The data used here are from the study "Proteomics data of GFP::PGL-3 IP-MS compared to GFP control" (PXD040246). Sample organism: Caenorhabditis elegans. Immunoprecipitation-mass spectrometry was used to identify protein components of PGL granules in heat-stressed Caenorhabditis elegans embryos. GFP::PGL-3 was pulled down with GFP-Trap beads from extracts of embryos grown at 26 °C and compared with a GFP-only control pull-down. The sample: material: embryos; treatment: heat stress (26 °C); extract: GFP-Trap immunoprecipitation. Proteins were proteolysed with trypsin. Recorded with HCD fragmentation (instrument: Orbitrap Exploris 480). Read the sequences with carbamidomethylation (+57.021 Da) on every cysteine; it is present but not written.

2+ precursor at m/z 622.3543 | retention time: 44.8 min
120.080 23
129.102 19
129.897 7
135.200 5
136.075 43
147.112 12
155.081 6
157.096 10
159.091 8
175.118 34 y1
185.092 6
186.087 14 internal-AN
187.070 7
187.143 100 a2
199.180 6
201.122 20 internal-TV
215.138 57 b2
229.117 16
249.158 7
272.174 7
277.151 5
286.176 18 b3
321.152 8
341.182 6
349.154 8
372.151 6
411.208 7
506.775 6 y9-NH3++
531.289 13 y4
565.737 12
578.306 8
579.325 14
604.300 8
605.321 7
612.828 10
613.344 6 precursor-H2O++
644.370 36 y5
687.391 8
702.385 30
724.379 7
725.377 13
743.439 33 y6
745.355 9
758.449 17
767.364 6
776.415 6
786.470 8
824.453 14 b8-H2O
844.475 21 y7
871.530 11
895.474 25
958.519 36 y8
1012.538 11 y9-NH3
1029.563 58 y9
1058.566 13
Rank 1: TLANTVLENIR (high)
Calculated mass: 1242.6932 Da | Mass error: +0.7 ppm | Share of listed intensity explained: 52% | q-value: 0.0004 | Neutral mass: 1242.694 Da | Residues the ladder does not order: T1-L2, E8-I10